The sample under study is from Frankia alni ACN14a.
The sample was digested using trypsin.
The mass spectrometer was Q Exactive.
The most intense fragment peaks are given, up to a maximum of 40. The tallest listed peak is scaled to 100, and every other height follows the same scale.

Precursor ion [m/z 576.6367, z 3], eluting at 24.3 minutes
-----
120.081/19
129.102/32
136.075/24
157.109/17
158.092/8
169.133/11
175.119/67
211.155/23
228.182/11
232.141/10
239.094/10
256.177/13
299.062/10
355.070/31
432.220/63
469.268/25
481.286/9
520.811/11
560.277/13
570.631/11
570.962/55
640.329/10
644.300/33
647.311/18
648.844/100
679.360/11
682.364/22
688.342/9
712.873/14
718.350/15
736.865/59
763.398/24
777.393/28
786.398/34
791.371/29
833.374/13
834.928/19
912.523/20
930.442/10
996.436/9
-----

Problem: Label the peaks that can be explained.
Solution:
* 175.119 = y1
* 432.220 = y3
* 644.300 = y5
* 791.371 = y6
* 688.342 = y12^2+
* 736.865 = y13^2+
* 786.398 = y14^2+
* 256.177 = b2
* 481.286 = b5
* 682.364 = b7
* 469.268 = b9^2+
* 648.844 = b12^2+
* 712.873 = b13^2+
* 777.393 = b14^2+
* 157.109 = y1-18
* 158.092 = y1-17
* 930.442 = y7-17
* 120.081 = b2-17^2+
* 232.141 = b5-18^2+
* 640.329 = b12-17^2+
* 228.182 = a2
* 570.631 = precursor-18^3+
* 570.962 = precursor-17^3+

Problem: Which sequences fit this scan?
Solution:
1) RVPGASNVRFPDQER - 0.99

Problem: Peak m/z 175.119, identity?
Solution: mz=175.119; ion=y1; description=the last residue (R), charge 1+

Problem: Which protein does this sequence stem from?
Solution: Uncharacterized protein (FRAAL6510, Q0RBQ1), residues 180 to 194.

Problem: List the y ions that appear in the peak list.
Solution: y1, y3, y5, y6, y12, y13 and y14.